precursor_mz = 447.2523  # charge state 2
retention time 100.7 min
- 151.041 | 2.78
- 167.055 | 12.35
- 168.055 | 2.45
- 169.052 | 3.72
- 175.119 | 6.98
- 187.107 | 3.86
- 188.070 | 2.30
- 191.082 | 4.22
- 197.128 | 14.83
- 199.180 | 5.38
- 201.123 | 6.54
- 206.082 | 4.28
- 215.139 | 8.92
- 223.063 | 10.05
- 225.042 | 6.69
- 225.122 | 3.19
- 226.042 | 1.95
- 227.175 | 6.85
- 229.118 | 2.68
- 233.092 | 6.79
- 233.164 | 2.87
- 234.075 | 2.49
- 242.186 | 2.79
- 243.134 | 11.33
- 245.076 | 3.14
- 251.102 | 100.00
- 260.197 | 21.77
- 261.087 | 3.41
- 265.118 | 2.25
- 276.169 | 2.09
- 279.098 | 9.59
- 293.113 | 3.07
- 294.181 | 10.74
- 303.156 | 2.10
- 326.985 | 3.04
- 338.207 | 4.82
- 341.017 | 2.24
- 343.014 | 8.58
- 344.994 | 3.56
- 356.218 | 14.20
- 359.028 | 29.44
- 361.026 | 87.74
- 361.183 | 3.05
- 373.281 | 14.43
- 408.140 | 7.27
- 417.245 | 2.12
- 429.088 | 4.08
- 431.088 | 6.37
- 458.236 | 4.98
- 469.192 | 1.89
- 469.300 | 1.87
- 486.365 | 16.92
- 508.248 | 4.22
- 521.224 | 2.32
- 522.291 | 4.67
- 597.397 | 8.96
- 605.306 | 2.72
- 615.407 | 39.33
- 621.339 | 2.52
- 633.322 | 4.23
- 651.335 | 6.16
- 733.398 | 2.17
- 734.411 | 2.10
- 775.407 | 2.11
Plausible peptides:
1. DYEILLK	probable, 95%
Error: -0.6 ppm
Matched intensity: 42%
Cleavages seen: 4 of 6
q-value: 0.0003
Protein: Isoleucine--tRNA ligase (ileS, O66651)
Residues the ladder does not order: D1-Y2, L6-K7
Fragment matches:
- 151.041 | 2.78 [none]
- 167.055 | 12.35 [none]
- 168.055 | 2.45 [none]
- 169.052 | 3.72 [none]
- 175.119 | 6.98 [none]
- 187.107 | 3.86 [none]
- 188.070 | 2.30 [none]
- 191.082 | 4.22 [none]
- 197.128 | 14.83 [none]
- 199.180 | 5.38 [none]
- 201.123 | 6.54 [none]
- 206.082 | 4.28 [none]
- 215.139 | 8.92 [none]
- 223.063 | 10.05 [none]
- 225.042 | 6.69 [none]
- 225.122 | 3.19 [none]
- 226.042 | 1.95 [none]
- 227.175 | 6.85 [none]
- 229.118 | 2.68 [none]
- 233.092 | 6.79 [none]
- 233.164 | 2.87 [none]
- 234.075 | 2.49 [none]
- 242.186 | 2.79 [y2-H2O]
- 243.134 | 11.33 [none]
- 245.076 | 3.14 [none]
- 251.102 | 100.00 [a2]
- 260.197 | 21.77 [y2]
- 261.087 | 3.41 [b2-H2O]
- 265.118 | 2.25 [none]
- 276.169 | 2.09 [none]
- 279.098 | 9.59 [b2]
- 293.113 | 3.07 [none]
- 294.181 | 10.74 [none]
- 303.156 | 2.10 [none]
- 326.985 | 3.04 [none]
- 338.207 | 4.82 [internal-EIL-H2O]
- 341.017 | 2.24 [none]
- 343.014 | 8.58 [none]
- 344.994 | 3.56 [none]
- 356.218 | 14.20 [internal-EIL]
- 359.028 | 29.44 [none]
- 361.026 | 87.74 [none]
- 361.183 | 3.05 [none]
- 373.281 | 14.43 [y3]
- 408.140 | 7.27 [b3]
- 417.245 | 2.12 [none]
- 429.088 | 4.08 [none]
- 431.088 | 6.37 [none]
- 458.236 | 4.98 [none]
- 469.192 | 1.89 [none]
- 469.300 | 1.87 [internal-EILL]
- 486.365 | 16.92 [y4]
- 508.248 | 4.22 [none]
- 521.224 | 2.32 [b4]
- 522.291 | 4.67 [none]
- 597.397 | 8.96 [y5-H2O]
- 605.306 | 2.72 [none]
- 615.407 | 39.33 [y5]
- 621.339 | 2.52 [none]
- 633.322 | 4.23 [none]
- 651.335 | 6.16 [none]
- 733.398 | 2.17 [none]
- 734.411 | 2.10 [none]
- 775.407 | 2.11 [none]

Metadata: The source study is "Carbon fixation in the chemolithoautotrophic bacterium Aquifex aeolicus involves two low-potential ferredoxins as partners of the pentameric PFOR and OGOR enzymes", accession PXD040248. Sample: Aquifex aeolicus. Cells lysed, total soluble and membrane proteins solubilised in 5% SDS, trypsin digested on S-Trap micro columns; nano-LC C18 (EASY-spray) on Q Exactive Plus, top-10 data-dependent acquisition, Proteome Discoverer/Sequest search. The sample: strain: VF5; material: cells; medium: SME mineral medium with thiosulfate under H2/CO2; time: late exponential phase; extract: total protein extract (5% SDS), S-Trap digestion. Digestion of the proteins employed trypsin. The fragments were produced by HCD.